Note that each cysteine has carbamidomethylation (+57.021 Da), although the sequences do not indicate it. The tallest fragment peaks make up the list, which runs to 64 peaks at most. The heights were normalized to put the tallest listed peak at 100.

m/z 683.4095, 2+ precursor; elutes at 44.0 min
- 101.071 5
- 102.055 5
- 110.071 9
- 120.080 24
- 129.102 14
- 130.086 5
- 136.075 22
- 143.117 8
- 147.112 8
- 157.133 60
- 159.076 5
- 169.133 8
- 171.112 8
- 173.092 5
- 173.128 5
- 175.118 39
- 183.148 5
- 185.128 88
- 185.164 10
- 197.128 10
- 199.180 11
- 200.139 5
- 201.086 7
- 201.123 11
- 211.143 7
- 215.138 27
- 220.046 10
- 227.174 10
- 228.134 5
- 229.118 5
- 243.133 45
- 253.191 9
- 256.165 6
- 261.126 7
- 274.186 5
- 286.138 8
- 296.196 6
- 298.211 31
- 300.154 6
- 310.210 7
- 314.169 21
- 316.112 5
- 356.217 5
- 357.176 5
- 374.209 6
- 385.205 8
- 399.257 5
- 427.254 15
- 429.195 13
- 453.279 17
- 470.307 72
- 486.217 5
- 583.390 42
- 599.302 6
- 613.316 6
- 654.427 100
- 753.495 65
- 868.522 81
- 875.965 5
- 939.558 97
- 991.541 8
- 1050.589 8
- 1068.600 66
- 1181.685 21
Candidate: ALLEADVALPVVR
Probability correct: 99%
Modified residues: none | Calculated mass: 1364.8028 Da | Mass error: +1.2 ppm | Cleavages seen: 10 of 12 | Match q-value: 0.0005 | Order taken from the database: A1-L2, P10-V11
Peak labels: 102.055 (imm E), 143.117 (int VA-CO), 157.133 (a2), 169.133 (int PV-CO), 171.112 (int VA), 173.092 (int EA-CO), 175.118 (y1), 183.148 (int LP-CO), 185.128 (b2), 197.128 (int PV), 199.180 (int LL-CO), 201.086 (int EA), 211.143 (int LP), 215.138 (int LE-CO), 227.174 (int LL), 243.133 (int LE), 274.186 (y2), 286.138 (int ADV), 296.196 (int PVV), 298.211 (b3), 310.210 (int LPV), 314.169 (int LEA), 316.112 (int EAD), 356.217 (int LLE), 357.176 (int ADVA), 399.257 (a4), 427.254 (b4), 429.195 (int LEAD), 453.279 (y4-NH3), 470.307 (y4), 583.390 (y5), 613.316 (b6), 654.427 (y6), 753.495 (y7), 868.522 (y8), 939.558 (y9), 1050.589 (y10-H2O), 1068.600 (y10), 1181.685 (y11)

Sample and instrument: Experimental condition: organism: Homo sapiens; material: ancient dental calculus; protein fraction: insoluble (GuHCl). The sample was digested using trypsin.